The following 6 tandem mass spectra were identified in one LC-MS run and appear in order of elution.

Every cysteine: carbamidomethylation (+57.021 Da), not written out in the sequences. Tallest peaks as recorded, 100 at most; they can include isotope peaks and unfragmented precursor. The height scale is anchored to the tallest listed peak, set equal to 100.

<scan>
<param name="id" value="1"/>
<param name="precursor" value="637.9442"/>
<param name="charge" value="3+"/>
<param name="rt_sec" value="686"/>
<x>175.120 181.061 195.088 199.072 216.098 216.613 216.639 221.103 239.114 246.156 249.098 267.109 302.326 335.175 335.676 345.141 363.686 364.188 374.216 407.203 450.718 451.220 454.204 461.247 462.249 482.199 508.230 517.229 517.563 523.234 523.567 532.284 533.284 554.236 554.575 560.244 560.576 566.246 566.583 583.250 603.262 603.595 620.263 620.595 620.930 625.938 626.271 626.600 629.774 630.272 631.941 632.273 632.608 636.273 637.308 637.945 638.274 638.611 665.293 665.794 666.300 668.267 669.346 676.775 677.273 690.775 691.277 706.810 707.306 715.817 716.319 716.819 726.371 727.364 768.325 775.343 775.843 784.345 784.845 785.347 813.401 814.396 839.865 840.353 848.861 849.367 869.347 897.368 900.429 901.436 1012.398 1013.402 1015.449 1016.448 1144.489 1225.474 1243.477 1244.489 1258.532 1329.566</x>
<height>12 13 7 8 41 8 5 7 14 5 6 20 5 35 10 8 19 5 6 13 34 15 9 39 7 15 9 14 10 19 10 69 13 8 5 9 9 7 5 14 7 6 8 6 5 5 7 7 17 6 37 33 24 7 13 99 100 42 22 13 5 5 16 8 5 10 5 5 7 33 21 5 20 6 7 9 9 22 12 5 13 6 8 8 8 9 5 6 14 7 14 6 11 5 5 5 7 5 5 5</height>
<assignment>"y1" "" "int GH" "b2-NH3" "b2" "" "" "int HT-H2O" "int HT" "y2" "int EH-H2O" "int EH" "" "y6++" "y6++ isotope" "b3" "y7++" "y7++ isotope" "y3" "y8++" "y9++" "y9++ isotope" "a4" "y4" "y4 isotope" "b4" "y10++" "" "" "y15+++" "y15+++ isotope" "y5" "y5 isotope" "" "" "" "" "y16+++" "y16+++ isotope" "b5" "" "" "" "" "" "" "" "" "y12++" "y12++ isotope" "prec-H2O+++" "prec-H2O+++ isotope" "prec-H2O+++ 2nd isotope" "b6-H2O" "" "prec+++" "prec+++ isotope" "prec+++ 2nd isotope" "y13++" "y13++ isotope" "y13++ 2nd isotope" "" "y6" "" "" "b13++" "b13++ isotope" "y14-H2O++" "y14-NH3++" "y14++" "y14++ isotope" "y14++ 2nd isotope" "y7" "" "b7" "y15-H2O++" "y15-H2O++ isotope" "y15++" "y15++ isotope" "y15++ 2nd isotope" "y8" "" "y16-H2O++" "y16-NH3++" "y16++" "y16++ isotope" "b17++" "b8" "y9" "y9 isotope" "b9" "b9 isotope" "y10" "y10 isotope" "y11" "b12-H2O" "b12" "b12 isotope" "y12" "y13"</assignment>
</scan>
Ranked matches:
#1 SQEHTANEDSSGHASQAR [99%]
Chemical formula: C73H114N28O33
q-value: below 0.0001
Order not fixed by the main ion series: S1-Q2

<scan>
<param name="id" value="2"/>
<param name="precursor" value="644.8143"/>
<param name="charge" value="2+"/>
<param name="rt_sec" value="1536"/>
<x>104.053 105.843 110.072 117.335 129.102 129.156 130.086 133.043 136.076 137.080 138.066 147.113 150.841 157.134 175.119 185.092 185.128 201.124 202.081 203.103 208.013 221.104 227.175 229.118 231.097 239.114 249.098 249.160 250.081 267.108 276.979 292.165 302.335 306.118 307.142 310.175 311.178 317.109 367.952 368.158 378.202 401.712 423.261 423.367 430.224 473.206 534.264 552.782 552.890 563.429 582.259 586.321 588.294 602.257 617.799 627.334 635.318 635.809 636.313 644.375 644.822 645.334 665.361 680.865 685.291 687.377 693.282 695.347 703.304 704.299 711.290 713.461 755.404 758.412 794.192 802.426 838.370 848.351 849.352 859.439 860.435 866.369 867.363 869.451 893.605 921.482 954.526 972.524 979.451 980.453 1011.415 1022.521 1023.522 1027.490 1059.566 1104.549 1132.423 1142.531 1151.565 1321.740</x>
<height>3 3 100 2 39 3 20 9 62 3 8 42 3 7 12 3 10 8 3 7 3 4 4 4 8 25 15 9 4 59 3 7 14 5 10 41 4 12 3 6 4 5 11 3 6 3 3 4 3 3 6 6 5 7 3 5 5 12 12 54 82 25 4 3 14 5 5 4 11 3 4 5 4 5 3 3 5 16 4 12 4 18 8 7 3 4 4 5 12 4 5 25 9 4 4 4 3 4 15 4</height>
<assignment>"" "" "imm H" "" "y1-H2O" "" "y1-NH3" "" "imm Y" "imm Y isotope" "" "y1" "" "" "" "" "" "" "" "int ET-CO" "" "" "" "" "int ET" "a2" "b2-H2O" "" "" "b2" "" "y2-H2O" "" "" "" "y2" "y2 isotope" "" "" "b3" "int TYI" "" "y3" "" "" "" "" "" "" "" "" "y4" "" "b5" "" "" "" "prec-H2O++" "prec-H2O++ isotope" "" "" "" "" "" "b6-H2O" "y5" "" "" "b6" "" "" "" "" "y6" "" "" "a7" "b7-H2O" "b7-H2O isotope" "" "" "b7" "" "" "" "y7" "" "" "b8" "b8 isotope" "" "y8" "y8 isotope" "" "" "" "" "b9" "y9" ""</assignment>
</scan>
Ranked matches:
#1 HETYATYIYK [99%]
Chemical formula: C61H85N13O18
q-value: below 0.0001
Protein: Histone H2B (QR46_4605, A0A132NMX1)
Order not fixed by the main ion series: none

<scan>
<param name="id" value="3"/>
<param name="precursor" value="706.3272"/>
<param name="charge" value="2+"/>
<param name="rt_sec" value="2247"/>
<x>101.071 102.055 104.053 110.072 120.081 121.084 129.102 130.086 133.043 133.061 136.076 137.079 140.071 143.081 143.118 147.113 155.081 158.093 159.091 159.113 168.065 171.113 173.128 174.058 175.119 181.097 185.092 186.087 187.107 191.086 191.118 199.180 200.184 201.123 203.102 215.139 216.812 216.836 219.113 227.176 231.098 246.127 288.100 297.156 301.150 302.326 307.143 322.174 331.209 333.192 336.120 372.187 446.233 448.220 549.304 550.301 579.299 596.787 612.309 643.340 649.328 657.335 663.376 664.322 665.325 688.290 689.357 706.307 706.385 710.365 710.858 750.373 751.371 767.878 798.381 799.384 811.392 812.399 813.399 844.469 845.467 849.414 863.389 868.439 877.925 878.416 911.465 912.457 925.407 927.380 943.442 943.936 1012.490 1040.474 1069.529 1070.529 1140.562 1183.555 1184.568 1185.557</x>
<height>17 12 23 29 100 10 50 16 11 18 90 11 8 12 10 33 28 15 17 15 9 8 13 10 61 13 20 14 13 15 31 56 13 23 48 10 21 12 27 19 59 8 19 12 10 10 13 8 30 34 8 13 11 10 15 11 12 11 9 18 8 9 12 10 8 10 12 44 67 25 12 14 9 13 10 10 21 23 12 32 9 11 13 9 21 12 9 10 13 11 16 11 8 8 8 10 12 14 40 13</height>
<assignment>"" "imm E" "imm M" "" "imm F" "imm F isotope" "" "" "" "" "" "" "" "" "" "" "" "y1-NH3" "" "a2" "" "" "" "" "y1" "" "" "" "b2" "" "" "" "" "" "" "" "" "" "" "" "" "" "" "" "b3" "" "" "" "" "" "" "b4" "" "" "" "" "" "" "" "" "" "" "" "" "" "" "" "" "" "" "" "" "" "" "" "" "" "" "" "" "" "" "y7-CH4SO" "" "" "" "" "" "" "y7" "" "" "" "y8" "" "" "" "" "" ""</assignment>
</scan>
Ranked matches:
#1 SVNAIVM(ox)DEFDR [90%]
Chemical formula: C59H94N16O22S
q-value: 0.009
Order not fixed by the main ion series: S1-V2, V6-D11

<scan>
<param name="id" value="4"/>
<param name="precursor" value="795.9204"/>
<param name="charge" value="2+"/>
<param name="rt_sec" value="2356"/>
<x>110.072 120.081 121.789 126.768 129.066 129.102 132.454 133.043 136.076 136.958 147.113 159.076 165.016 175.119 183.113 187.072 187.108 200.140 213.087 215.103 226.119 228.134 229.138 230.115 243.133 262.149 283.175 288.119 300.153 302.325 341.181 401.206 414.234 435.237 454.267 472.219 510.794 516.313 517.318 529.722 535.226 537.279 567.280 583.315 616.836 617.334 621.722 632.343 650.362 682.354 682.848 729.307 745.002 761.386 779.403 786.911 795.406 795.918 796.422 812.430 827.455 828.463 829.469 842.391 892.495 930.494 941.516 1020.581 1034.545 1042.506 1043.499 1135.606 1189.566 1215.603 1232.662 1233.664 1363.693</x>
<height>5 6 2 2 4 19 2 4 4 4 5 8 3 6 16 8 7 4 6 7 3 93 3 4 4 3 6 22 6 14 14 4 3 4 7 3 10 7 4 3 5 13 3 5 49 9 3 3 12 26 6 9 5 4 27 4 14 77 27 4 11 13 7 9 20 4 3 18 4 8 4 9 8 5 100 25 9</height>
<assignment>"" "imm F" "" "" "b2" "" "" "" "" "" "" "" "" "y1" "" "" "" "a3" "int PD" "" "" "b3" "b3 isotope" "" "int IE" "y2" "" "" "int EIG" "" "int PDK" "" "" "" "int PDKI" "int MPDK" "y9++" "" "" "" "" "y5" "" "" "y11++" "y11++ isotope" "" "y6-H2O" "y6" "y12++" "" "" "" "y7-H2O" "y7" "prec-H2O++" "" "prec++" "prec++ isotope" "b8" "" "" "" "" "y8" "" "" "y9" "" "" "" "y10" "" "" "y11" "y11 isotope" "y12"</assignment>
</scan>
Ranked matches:
#1 GAVMPDKIEIGAFSR [99%]
Chemical formula: C70H115N19O21S
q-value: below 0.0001
Order not fixed by the main ion series: G1-A2, G11-F13

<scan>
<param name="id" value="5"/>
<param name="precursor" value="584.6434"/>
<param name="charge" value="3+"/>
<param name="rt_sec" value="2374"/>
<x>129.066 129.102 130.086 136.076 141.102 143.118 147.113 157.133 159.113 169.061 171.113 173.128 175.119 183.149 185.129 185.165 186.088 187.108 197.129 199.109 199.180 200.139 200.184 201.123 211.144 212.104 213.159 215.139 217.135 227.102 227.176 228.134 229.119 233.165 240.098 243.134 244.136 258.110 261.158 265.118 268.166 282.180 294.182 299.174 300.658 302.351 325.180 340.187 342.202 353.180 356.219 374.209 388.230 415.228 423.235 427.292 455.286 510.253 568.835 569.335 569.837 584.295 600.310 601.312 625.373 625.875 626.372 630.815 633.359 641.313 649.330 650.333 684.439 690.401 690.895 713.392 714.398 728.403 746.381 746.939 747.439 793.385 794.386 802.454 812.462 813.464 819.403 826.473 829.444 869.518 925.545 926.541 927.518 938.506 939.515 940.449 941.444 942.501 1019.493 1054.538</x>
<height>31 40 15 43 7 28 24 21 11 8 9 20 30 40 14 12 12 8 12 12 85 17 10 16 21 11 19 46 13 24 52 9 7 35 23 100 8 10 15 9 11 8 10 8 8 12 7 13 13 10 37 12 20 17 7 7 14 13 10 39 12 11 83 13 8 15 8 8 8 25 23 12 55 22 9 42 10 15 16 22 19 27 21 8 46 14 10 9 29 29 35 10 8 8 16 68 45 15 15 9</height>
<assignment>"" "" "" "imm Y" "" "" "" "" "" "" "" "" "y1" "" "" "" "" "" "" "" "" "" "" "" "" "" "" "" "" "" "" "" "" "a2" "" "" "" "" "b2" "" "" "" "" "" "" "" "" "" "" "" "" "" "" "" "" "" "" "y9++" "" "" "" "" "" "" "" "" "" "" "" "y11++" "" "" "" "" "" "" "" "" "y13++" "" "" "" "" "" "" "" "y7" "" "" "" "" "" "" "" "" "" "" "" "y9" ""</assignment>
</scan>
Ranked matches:
#1 FIPIYVAEKDCGALR [90%]
Chemical formula: C80H126N20O22S
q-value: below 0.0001
Order not fixed by the main ion series: F1-I2, P3-I4, Y5-V6, A7-E8, K9-L14

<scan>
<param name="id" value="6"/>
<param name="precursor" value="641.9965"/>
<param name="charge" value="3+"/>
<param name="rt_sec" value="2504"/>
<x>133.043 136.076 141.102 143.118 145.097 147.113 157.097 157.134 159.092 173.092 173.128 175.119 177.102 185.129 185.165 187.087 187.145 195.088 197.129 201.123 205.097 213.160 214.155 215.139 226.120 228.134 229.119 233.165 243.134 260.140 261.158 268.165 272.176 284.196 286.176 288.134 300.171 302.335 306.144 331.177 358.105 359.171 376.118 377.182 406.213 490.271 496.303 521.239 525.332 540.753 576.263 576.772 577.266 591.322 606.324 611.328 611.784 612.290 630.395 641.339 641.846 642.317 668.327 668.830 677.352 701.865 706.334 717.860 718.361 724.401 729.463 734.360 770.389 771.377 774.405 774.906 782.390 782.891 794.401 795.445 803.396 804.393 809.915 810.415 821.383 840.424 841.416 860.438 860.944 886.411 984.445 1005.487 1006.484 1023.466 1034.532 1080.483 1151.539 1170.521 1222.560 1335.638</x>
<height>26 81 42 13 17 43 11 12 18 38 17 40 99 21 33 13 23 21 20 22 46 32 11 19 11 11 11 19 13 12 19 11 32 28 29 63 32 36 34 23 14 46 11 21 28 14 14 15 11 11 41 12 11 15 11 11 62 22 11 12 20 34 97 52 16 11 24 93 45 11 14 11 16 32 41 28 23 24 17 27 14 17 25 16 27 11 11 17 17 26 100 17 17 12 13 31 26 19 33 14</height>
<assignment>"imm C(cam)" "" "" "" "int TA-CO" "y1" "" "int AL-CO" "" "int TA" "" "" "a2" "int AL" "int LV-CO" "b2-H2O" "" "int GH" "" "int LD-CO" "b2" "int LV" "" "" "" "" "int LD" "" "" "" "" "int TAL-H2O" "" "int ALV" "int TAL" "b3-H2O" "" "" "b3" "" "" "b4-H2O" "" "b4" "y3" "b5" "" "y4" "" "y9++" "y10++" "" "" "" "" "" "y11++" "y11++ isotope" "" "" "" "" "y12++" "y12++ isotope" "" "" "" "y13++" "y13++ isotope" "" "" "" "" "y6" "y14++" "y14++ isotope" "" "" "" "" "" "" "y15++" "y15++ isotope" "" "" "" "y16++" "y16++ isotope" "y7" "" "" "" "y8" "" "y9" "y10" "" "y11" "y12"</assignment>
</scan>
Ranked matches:
#1 GFTALVLAAGHDHLDCVK [99%]
Chemical formula: C85H134N24O25S
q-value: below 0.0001
Order not fixed by the main ion series: G1-F2, H13-L14, C16-V17

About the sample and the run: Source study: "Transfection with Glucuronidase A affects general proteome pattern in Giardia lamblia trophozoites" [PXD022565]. Species sampled: Giardia duodenalis assemblage B. Recorded for this sample: strain: WBC6; material: trophozoites; genotype: wild type (untransfected); medium: modified TYI-S-33. Enzyme: trypsin. The peptide ions were fragmented by HCD; the mass spectrometer was Q Exactive HF.